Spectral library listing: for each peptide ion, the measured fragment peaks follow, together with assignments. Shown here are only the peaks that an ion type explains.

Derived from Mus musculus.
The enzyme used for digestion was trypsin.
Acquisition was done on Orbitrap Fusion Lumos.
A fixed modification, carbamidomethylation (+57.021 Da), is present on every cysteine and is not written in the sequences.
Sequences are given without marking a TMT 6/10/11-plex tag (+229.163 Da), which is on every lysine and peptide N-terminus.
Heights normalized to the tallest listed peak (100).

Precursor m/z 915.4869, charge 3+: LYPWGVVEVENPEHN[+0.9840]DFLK
120.081	8	F immonium
159.092	7	W immonium
201.123	6	int(VE-CO)
229.118	13	int(VE)
230.170	100	tag ion
253.093	7	int(HN[+0.9840])
256.145	6	int(PW-CO)
284.140	6	int(PW)
315.260	23	a1
341.162	14	int(PWG)
343.255	36	b1
376.276	48	y1
440.230	7	int(PWGV)
478.322	8	a2
489.361	12	y2
502.275	6	y6^2
506.318	53	b2
636.429	31	y3
751.456	25	y4
789.453	9	b4
846.471	53	b5
866.482	37	y5
917.547	9	a6
945.539	29	b6
1003.540	11	y6
1173.651	14	b8
1229.639	9	y8
Confidence in the match: 99%

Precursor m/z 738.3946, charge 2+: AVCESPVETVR
158.093	12	y1-NH3
175.119	54	y1
230.170	100	tag ion
273.213	17	a1
274.188	8	y2
301.208	47	b1
372.281	9	a2
375.235	15	y3
400.276	13	b2
683.374	9	y6-NH3
689.349	21	b4
700.400	14	y6
748.386	9	a5
758.370	18	b5-H2O
776.382	36	b5
787.432	21	y7
1076.505	16	y9
1101.548	10	b8
Confidence in the match: 99%

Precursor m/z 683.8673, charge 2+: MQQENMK
230.171	100	tag ion
333.217	7	a1
361.212	12	b1
376.277	36	y1
461.276	4	a2
489.270	10	b2
507.318	6	y2
604.334	7	y3-NH3
621.361	7	y3
746.372	6	b4
750.403	5	y4
860.417	5	b5
Confidence in the match: 99%